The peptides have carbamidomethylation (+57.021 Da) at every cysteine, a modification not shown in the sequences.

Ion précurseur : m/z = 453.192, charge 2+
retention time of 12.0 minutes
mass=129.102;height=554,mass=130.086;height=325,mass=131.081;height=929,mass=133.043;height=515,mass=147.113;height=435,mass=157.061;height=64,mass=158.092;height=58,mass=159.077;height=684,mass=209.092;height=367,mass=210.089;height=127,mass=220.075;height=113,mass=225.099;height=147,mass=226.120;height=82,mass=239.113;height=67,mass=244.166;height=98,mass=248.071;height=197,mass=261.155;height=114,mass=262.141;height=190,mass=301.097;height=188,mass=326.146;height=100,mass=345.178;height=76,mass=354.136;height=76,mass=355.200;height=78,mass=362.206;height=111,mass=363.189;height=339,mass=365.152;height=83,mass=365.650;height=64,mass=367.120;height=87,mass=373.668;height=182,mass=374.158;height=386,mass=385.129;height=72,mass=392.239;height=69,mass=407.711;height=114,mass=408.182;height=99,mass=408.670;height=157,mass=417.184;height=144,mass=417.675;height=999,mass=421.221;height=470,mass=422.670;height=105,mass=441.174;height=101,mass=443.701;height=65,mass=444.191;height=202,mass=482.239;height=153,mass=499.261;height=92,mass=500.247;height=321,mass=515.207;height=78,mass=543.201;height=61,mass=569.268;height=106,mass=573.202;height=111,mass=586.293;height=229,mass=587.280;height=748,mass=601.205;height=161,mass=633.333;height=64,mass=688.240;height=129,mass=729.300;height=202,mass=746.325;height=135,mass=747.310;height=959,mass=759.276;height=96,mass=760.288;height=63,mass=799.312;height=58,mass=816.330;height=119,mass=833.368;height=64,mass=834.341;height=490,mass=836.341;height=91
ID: ASCSHTN[Deamidated]K
Est. probability: 0.99
Modifications: deamidation on N7
Formula: C34H56N12O15S
Intensity explained: 74%
Bonds covered: 7 of 7
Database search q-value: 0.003
Precursor neutral mass: 904.369 Da
Peak labels: 147.113 y1+ +K, 262.141 y2+ +N[Deamidated], 363.189 y3+ +T, 500.247 y4+ +H, 587.280 y5+ +S, 747.310 y6+ +C, 374.158 y6++, 834.341 y7+ +S, 417.675 y7++, 159.077 b2+ +AS, 543.201 b5+ +CSH, 759.276 b7+ +TN[Deamidated], 129.102 y1-H2O+, 130.086 y1-NH3+, 345.178 y3-H2O+, 482.239 y4-H2O+, 569.268 y5-H2O+, 729.300 y6-H2O+, 365.152 y6-H2O++, 365.650 y6-NH3++, 816.330 y7-H2O+, 408.670 y7-H2O++, 301.097 b3-H2O+, 131.081 a2+, 515.207 a5+, 444.191 precursor-H2O++, 220.075 SC-CO internal, 225.099 SH internal, 239.113 HT internal, 248.071 SC internal, 326.146 SHT internal, 367.120 CSH-H2O internal, 385.129 CSH internal, 441.174 SHTN[Deamidated] internal, 133.043 C(cam) immonium

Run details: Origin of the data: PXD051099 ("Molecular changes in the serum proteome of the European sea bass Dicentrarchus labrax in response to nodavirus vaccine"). The sample is from Dicentrarchus labrax. The sample: material: blood serum. Digested with trypsin. Note that the instrument was Orbitrap Exploris 480.